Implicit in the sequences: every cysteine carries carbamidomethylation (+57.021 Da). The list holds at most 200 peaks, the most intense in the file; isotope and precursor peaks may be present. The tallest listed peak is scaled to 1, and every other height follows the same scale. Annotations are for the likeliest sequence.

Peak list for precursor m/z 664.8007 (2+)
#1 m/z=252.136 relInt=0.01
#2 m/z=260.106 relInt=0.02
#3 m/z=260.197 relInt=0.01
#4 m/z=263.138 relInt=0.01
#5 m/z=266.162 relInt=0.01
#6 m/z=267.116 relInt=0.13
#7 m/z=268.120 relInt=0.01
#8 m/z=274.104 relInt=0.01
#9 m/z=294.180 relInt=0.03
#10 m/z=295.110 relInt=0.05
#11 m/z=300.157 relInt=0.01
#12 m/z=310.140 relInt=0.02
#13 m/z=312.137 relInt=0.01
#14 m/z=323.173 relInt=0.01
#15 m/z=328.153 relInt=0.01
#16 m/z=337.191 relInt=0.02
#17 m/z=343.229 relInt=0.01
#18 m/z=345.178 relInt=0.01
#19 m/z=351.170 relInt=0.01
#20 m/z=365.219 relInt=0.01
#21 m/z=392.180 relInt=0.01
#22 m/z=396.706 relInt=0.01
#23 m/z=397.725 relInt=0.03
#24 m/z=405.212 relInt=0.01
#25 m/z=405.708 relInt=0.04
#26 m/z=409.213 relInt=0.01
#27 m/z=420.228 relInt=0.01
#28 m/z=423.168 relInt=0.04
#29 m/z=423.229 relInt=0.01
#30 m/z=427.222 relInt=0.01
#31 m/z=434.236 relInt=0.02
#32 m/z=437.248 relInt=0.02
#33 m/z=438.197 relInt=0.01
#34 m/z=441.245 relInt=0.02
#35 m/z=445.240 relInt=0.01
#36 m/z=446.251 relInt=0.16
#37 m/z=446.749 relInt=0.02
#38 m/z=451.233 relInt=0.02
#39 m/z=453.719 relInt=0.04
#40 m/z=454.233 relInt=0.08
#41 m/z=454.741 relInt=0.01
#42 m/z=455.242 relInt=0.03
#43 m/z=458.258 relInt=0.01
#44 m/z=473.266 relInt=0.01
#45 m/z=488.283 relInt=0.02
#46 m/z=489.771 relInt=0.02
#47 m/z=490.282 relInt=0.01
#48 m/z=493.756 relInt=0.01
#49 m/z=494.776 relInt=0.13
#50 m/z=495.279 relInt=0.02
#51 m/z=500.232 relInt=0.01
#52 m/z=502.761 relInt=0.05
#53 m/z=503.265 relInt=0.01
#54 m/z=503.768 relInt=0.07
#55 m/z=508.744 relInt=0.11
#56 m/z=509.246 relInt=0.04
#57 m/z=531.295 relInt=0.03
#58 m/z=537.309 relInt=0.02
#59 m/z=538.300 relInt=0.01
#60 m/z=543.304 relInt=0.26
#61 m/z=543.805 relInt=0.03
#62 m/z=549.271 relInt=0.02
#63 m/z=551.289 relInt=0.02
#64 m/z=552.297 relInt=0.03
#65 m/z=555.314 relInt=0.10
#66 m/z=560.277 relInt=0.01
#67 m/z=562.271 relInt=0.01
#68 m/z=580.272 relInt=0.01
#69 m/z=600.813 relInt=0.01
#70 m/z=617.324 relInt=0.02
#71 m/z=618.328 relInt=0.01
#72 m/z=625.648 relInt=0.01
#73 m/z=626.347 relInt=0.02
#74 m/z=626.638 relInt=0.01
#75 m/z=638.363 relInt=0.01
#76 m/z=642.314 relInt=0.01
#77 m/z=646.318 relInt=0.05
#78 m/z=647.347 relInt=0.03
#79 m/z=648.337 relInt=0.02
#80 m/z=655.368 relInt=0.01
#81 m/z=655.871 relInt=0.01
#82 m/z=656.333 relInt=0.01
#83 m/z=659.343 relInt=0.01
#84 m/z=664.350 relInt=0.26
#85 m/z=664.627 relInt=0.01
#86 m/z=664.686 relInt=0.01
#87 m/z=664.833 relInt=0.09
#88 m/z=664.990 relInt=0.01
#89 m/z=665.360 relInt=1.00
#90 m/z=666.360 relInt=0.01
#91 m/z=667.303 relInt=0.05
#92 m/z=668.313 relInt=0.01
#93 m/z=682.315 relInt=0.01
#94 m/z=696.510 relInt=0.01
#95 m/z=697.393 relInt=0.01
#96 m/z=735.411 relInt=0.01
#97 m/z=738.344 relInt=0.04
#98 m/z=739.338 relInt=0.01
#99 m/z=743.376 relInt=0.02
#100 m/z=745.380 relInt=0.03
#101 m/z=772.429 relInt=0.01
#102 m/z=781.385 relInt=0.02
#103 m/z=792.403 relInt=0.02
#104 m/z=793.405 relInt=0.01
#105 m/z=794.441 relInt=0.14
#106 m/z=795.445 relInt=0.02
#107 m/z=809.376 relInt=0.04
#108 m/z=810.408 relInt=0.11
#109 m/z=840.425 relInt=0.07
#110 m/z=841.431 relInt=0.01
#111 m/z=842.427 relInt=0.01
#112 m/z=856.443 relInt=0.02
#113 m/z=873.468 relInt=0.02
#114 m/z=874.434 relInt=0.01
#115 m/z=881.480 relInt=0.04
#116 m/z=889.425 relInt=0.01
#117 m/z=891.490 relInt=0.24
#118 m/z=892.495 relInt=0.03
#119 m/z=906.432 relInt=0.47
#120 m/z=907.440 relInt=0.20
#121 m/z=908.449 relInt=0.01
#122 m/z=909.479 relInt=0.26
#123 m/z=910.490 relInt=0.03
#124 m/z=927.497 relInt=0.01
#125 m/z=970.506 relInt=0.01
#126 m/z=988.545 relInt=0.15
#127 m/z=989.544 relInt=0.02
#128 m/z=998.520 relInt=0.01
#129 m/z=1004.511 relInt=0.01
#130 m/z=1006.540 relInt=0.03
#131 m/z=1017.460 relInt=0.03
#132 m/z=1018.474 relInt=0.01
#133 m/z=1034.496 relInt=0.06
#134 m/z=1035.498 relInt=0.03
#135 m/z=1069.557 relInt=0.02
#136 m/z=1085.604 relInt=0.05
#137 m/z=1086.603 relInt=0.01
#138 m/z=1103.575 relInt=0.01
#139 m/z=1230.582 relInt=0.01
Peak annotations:
* 906.432 = y8+
* 907.440 = y8+ M+1
* 267.116 = a2+
* 508.744 = y9-H2O++
* 1034.496 = y9+
* 667.303 = y5+
* 295.110 = b2+
* 453.719 = y8++
* 809.376 = y7+
* 509.246 = y9-H2O++ M+1
* 738.344 = y6+
* 423.168 = b3+
* 1017.460 = y9-NH3+
* 1035.498 = y9+ M+1
* 451.233 = y3+
* 580.272 = y4+
* 908.449 = y8+ M+2
* 268.120 = a2+ M+1
Possible identities:
1. YMQPAASEFER	0.99
PTMs: none
Calculated mass: 1327.5867 Da
Precursor mass error: +0.1 ppm
Explained intensity: 23%
Measured neutral mass: 1327.587 Da
Order not shown by the fragments: Y1-M2, F9-R11
Further peaks fit a co-eluting peptide: KHASLTGDVPPPPAAPPDVK, charge 3, m/z 665.36; its peaks: b2+ 266.162, y4+ 458.258, y5+ 555.314, y6+ 626.347, b6+ 638.363, y8+ 794.441, b8+ 810.408, y9+ 891.490, b9+ 909.479, y10+ 988.545, y11+ 1085.604

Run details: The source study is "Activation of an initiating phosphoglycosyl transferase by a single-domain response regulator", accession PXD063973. Derived from Myxococcus xanthus DK 1622. Sample details: strain: DK1622 background; material: cells. Proteins were digested with trypsin. The peptide ions were fragmented by HCD; the mass spectrometer was Orbitrap Exploris 480.